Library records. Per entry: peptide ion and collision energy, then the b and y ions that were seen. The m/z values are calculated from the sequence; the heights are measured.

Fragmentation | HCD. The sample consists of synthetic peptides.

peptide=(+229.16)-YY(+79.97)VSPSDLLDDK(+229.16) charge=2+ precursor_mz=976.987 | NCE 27
376.276 (999) = y1
393.234 (110) = b1
491.303 (729) = y2
606.330 (190) = y3
636.263 (120) = b2
719.414 (130) = y4
735.332 (260) = b3
822.364 (310) = b4
832.498 (509) = y5
1121.475 (430) = b7
1131.609 (350) = y8
1218.641 (250) = y9
1317.710 (70) = y10
1347.644 (120) = b9
1462.670 (340) = b10
1560.740 (100) = y11
1577.697 (400) = b11

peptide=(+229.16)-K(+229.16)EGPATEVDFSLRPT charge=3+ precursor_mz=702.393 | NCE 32
120.066 (30) = y1
217.118 (200) = y2
294.218 (60) = b1++
358.739 (280) = b2++
387.250 (160) = b3++
435.776 (50) = b4++
471.295 (210) = b5++
486.303 (20) = y4
521.818 (160) = b6++
573.336 (70) = y5
586.340 (410) = b7++
635.874 (180) = b8++
693.387 (999) = b9++
716.471 (20) = b2
720.404 (420) = y6
766.922 (70) = b10++
773.492 (20) = b3
810.438 (100) = b11++
835.431 (140) = y7
866.980 (70) = b12++
934.499 (100) = y8
945.030 (40) = b13++
1063.542 (40) = y9
1164.589 (50) = y10
1389.701 (40) = y13

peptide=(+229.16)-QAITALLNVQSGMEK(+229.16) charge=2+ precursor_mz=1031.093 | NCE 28
358.229 (569) = b1
376.276 (739) = y1
429.266 (649) = b2
505.318 (200) = y2
542.350 (999) = b3
636.359 (70) = y3
643.398 (490) = b4
693.380 (300) = y4
714.435 (599) = b5
780.412 (450) = y5
827.519 (769) = b6
908.471 (460) = y6
940.603 (549) = b7
1007.539 (320) = y7
1054.646 (270) = b8
1121.582 (480) = y8
1153.714 (280) = b9
1234.666 (320) = y9
1281.773 (110) = b10
1347.750 (170) = y10
1368.805 (60) = b11
1418.787 (130) = y11
1519.835 (220) = y12
1632.919 (50) = y13
1685.909 (40) = b14
1703.956 (80) = y14

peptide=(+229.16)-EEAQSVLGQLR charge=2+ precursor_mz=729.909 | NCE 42
175.119 (999) = y1
288.203 (150) = y2
359.213 (529) = b1
416.262 (40) = y3
473.283 (140) = y4
488.255 (450) = b2
559.292 (260) = b3
586.367 (90) = y5
685.436 (50) = y6
687.351 (300) = b4
772.468 (100) = y7
774.383 (430) = b5
873.452 (190) = b6
900.526 (60) = y8
971.563 (160) = y9
986.536 (80) = b7
1043.557 (60) = b8
1100.606 (110) = y10
1171.616 (20) = b9

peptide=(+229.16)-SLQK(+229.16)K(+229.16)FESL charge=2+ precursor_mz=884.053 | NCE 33
317.202 (130) = b1
430.286 (80) = b2
558.345 (80) = b3
605.384 (40) = y6++
636.934 (300) = b5++
669.413 (70) = y7++
710.468 (250) = b6++
725.955 (90) = y8++
774.990 (999) = b7++
818.505 (330) = b8++
852.503 (120) = y5
915.603 (60) = b4
1209.761 (50) = y6
1337.819 (50) = y7
1450.903 (40) = y8

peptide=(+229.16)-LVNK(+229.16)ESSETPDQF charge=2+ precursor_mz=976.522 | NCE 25
294.145 (50) = y2
343.254 (70) = b1
409.172 (10) = y3
442.323 (60) = b2
506.225 (390) = y4
556.366 (20) = b3
565.353 (30) = b6++
607.272 (100) = y5
608.869 (30) = b7++
673.390 (180) = b8++
723.914 (539) = b9++
772.440 (20) = b10++
829.954 (999) = b11++
893.983 (509) = b12++
913.624 (20) = b4
1042.666 (40) = b5
1129.698 (20) = b6
1345.773 (50) = b8
1446.820 (130) = b9
1510.722 (10) = y11